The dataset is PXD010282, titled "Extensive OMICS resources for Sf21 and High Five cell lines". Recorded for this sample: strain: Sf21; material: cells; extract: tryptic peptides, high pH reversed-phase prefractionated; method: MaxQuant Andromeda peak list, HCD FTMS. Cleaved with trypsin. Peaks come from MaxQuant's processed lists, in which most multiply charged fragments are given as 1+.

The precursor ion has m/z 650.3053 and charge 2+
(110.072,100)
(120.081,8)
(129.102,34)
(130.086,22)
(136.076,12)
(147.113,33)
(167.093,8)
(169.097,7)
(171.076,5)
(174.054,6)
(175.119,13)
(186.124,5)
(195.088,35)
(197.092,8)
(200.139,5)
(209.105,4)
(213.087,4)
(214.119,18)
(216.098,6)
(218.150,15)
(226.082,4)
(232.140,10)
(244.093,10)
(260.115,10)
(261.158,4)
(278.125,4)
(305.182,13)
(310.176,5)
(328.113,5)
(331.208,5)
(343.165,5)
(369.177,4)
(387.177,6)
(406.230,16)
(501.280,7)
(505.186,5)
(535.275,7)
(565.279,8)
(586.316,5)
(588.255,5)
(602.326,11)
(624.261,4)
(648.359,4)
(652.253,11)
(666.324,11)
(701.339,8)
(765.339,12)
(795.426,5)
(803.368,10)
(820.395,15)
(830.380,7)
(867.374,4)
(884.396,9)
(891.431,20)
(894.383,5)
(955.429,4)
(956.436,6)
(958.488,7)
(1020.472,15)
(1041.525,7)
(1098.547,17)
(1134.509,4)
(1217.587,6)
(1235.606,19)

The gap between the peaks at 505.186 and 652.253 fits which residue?
For a gap of 147.067, the match is phenylalanine (F), with residue mass 147.068.

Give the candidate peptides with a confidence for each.
HGM(+15.99)YFLETSAK
Conf.: 99%
Lower-ranked matches: none

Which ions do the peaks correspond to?
147.113: y1
218.150: y2
305.182: y3
406.230: y4
535.275: y5
648.359: y6
795.426: y7
958.488: y8
195.088: b2
505.186: b4
652.253: b5
765.339: b6
894.383: b7
129.102: y1-H2O
130.086: y1-NH3
200.139: y2-H2O
1041.525: y9-CH4SO
1098.547: y10-CH4SO
278.125: b3-CH4SO
588.255: b5-CH4SO
701.339: b6-CH4SO
830.380: b7-CH4SO
167.093: a2
624.261: a5
261.158: int. FL
110.072: imm(H)
120.081: imm(F)
136.076: imm(Y)

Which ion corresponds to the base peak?
What appears at m/z 110.072 is imm(H), namely the immonium ion of histidine.

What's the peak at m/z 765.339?
The identity of the m/z 765.339 peak is b6: the first 6 residues (HGMYFL), charge 1+.